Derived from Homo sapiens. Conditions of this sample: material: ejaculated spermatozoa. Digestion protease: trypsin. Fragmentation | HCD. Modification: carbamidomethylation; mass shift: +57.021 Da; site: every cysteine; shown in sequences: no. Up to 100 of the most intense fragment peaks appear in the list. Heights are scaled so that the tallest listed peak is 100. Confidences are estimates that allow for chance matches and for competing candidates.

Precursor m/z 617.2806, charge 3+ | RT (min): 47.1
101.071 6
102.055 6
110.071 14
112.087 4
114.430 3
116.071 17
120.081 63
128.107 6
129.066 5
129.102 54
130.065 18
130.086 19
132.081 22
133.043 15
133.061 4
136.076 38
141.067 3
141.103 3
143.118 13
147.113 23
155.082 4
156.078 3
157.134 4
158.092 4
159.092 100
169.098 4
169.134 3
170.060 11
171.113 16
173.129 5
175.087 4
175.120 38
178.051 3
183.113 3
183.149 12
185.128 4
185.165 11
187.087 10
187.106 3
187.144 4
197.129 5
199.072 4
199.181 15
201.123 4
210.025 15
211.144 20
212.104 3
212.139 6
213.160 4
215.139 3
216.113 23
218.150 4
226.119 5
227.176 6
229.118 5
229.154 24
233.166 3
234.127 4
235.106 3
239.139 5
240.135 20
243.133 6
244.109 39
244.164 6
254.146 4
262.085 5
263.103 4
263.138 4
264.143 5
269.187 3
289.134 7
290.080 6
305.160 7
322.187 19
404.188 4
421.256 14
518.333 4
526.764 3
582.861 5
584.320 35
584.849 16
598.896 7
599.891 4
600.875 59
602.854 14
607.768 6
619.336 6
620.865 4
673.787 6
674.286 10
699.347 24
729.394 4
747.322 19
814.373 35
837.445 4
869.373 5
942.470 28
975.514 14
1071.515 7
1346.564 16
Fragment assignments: imm. R-NH3 (112.087), imm. F (120.081), imm. C(cam) (133.043), imm. Y (136.076), a2 (143.118), y1-NH3 (158.092), imm. W (159.092), b2 (171.113), y1 (175.120), y2-NH3 (305.160), y2 (322.187), y3 (421.256), y4 (584.320), y10(2+) (673.787), y10(2+) iso1 (674.286), y5 (699.347), y11(2+) (747.322), y6 (814.373), y7 (942.470), y8 (1071.515), y10 (1346.564)
Best hit: LGWFDCQ[Deamidated]KDDYVFR (confidence 99%)
PTMs: deamidation on Q7 | Chemical formula: C85H116N20O25S | Mass error: +3.2 ppm | Bond coverage: 11 of 13 | Protein's organism: Homo sapiens | Observed mass: 1848.820 Da